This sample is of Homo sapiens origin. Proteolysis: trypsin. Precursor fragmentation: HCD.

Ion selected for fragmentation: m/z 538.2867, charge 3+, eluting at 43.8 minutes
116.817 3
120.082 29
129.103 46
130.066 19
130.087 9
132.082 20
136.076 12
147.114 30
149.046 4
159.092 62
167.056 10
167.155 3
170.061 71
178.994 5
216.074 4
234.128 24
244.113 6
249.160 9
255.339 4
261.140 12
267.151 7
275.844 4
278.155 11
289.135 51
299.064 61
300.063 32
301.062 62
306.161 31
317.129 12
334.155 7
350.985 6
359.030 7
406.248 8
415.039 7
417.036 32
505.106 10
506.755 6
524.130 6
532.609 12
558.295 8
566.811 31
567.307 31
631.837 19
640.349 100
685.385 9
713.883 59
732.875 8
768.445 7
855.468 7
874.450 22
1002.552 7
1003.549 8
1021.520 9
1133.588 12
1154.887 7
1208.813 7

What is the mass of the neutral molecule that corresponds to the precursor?
Neutral mass: 1611.838 Da; formula: (m/z − 1.00728) × 3.

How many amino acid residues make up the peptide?
Residue count: 13.

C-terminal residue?
K (lysine).

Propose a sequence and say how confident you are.
WFFSGRPLTDKMK, 99%

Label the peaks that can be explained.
{"120.082": "Imm-F", "129.103": "y1-H2O", "130.087": "y1-NH3", "147.114": "y1", "159.092": "Imm-W", "261.140": "y4++", "278.155": "y2", "306.161": "a2", "334.155": "b2", "406.248": "y3", "532.609": "precursor-NH3+++", "558.295": "y10-NH3++", "566.811": "y10++", "567.307": "y10++ 13C", "631.837": "y11-NH3++", "640.349": "y11++", "713.883": "y12++"}

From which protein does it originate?
Ubiquitin domain-containing protein 2 (UBTD2, Q8WUN7), residues 194 to 206.